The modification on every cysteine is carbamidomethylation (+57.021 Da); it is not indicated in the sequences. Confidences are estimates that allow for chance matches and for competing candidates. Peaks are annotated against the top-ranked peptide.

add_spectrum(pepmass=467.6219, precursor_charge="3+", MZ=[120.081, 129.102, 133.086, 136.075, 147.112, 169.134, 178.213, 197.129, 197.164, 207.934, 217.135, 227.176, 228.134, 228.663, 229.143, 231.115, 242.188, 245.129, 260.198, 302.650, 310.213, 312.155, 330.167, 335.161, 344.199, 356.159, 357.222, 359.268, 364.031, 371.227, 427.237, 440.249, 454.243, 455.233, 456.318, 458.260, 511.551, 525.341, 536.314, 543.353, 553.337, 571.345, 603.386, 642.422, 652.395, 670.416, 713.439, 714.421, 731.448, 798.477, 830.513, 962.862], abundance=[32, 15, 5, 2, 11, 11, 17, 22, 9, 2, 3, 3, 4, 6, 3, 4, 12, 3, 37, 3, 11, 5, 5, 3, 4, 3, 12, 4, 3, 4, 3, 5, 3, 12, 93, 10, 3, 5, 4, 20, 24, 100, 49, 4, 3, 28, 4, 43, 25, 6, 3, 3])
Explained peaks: imm(F) (120.081) | y1-H2O (129.102) | y1 (147.112) | int. PV-CO (169.134) | int. PV (197.129) | int. FP-CO (217.135) | int. VQ (228.134) | y4^2+ (228.663) | b2 (242.188) | int. FP (245.129) | y2 (260.198) | int. PVL (310.213) | int. IES-H2O (312.155) | int. IES (330.167) | int. FPV (344.199) | y3 (359.268) | b3 (371.227) | b4-H2O (440.249) | y4 (456.318) | b4 (458.260) | a5 (543.353) | b5-H2O (553.337) | b5 (571.345) | y5 (603.386) | a6 (642.422) | b6-H2O (652.395) | b6 (670.416) | y6-NH3 (714.421) | y6 (731.448) | b7 (798.477) | y7 (830.513)
Possible peptides:
  KIESLVQFPVLK, confident, 99%
Monoisotopic mass: 1399.8439 Da; Explained intensity: 85%; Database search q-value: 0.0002; Measured neutral mass: 1399.844 Da; Residues the ladder does not order: K1-I2

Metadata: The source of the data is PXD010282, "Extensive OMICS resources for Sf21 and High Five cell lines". Species in the dataset: Spodoptera frugiperda and Trichoplusia ni. Sample conditions: strain: High Five; material: cells; extract: tryptic peptides, high pH reversed-phase prefractionated; method: MaxQuant Andromeda peak list, HCD FTMS. Protease used: trypsin. Multiply charged fragments may be listed at their singly charged m/z, since the data were charge-deconvoluted.